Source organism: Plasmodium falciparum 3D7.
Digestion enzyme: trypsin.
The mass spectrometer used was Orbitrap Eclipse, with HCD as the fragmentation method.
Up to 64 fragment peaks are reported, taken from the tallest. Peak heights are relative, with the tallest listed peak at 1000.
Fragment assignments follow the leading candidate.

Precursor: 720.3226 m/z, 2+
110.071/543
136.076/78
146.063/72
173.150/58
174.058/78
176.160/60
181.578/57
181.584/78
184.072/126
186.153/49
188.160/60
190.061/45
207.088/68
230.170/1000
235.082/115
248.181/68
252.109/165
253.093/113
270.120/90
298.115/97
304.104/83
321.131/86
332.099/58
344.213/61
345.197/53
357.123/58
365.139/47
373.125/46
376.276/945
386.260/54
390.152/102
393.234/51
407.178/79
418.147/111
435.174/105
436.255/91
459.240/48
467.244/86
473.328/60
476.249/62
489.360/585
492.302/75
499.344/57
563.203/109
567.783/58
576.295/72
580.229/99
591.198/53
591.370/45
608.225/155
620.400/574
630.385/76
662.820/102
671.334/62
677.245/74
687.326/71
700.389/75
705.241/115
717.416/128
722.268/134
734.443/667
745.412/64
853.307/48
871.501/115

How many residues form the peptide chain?
The peptide has 9 residues.

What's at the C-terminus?
Lysine (K).

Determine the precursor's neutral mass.
The value is 1438.631 Da, the product of (m/z − 1.00728) and 2.

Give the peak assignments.
mz,ion
376.276,y1 +K(tmt)
489.360,y2 +L
620.400,y3 +M
734.443,y4 +N
871.501,y5 +H
436.255,y5^2+
174.058,b1 +(ac)-M
717.416,y4-NH3
357.123,b3-H3PO4
608.225,b5-H3PO4
722.268,b6-H3PO4
853.307,b7-H3PO4
146.063,a1
671.334,prec-H3PO4^2+
252.109,int NH
110.071,imm H
230.170,tag ion

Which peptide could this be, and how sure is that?
(ac)-MNS(ph)NHNMLK(tmt) (prob. 0.99)

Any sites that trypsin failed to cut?
No site was missed.

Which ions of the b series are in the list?
b1.